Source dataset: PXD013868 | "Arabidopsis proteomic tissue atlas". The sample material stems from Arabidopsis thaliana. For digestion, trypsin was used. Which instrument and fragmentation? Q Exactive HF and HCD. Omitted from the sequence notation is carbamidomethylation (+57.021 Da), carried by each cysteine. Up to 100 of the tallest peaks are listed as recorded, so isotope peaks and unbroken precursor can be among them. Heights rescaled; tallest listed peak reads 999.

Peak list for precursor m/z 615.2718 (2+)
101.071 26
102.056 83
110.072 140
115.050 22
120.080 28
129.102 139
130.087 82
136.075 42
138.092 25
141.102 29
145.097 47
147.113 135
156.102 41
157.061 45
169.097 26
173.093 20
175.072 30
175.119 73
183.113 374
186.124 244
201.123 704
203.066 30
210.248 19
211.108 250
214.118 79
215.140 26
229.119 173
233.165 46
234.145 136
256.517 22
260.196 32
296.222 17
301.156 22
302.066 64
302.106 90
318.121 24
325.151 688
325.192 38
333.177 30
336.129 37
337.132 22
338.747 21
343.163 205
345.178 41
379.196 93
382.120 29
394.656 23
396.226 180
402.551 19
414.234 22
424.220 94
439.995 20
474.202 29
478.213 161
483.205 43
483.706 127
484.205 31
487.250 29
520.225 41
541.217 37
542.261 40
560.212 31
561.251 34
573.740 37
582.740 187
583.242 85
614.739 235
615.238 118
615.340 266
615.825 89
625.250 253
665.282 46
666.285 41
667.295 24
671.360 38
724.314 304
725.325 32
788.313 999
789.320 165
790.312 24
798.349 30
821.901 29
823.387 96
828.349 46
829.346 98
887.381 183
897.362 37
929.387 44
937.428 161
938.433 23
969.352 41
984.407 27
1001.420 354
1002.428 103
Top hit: EVNVYM(ox)DESK (0.99)
Formula: C51H80N12O21S | Theoretical neutral mass: 1228.5282 Da | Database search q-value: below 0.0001 | Measured neutral mass: 1228.529 Da
Peaks accounted for:
ion	m/z
y(6)	788.313
a(2)	201.123
b(3)-H2O	325.151
y(8)	1001.420
y(6)-CH4SO	724.314
y(5)	625.250
b(2)-H2O	211.108
int VN-CO	186.124
b(3)	343.163
y(7)	887.381
b(2)	229.119
y(6) 13C	789.320
y(4)	478.213
y(8)-CH4SO	937.428
y(1)-H2O	129.102
y(2)	234.145
y(1)	147.113
y(8) 13C	1002.428
y(7)-CH4SO	823.387
b(4)-H2O	424.220
a(1)	102.056
y(1)-NH3	130.087
int VN	214.118
imm(Y)	136.075
y(3)-H2O	345.178
y(5)-CH4SO	561.251
y(8)-NH3	984.407
y(8)-CH4SO 13C	938.433
y(6)^2+	394.656